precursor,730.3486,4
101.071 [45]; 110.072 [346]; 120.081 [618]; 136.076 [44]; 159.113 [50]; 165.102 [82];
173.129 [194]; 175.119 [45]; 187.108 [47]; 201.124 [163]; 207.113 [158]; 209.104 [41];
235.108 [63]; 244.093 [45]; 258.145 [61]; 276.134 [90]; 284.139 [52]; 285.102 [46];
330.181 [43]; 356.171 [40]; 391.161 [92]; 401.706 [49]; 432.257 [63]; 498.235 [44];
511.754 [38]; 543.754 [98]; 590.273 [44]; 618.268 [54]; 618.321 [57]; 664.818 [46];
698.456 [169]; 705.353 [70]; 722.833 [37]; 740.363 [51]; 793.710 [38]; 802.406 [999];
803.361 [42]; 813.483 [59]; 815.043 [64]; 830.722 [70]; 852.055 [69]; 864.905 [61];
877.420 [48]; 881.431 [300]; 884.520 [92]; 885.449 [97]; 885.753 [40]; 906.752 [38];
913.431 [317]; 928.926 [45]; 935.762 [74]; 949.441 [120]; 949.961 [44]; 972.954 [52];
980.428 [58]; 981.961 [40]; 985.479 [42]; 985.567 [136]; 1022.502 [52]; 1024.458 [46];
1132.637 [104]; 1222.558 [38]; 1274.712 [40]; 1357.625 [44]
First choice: ISFQDFFAHPWVDLEHM(ox)PSGESLGR
Match confidence: 0.99
Next best: none
Formula: C133H188N34O39S; Monoisotopic mass: 2917.3494 Da; Source protein: Serine/threonine-protein kinase ULK3 (ULK3, Q6PHR2); Position in protein: 259-283; Organism: Homo sapiens; Residues the ladder does not order: F3-Q4, D5-A8, W11-D13, L14-E15, G20-E21, S22-G24
Labelled peaks: 101.07 immonium Q, 110.07 immonium H, 120.08 immonium F, 173.13 a2, 175.12 y1, 201.12 b2, 207.11 internal SF-CO, 209.10 internal AH, 235.11 internal SF, 244.09 internal QD, 258.15 internal SLG, 276.13 internal FQ, 284.14 internal PW, 285.10 internal HM(ox), 330.18 b3-H2O, 356.17 internal FAH, 391.16 internal FQD, 401.71 y8^2, 432.26 y4, 498.24 internal PWVD, 511.75 y10-CH4SO^2, 543.75 y10^2, 618.32 y6, 664.82 y12^2, 705.35 y7, 740.36 internal PWVDLE, 802.41 y8, 815.04 y21^3, 864.91 y15^2, 881.43 y16-CH4SO^2, 885.45 y9-CH4SO, 906.75 y23^3, 913.43 y16^2, 935.76 y24^3, 949.44 y9, 949.96 y17-CH4SO^2, 972.95 y17-H2O^2, 981.96 y17^2, 1022.50 y10-CH4SO

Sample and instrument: Sample: Homo sapiens. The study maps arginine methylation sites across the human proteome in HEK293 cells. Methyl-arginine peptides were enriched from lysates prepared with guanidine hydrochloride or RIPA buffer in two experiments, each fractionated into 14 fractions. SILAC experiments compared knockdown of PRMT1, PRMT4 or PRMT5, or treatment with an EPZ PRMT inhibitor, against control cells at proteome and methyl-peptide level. The sample: strain: HEK293; material: cells; fraction: 06. Proteolysis was carried out with trypsin. Peptides were fragmented with HCD.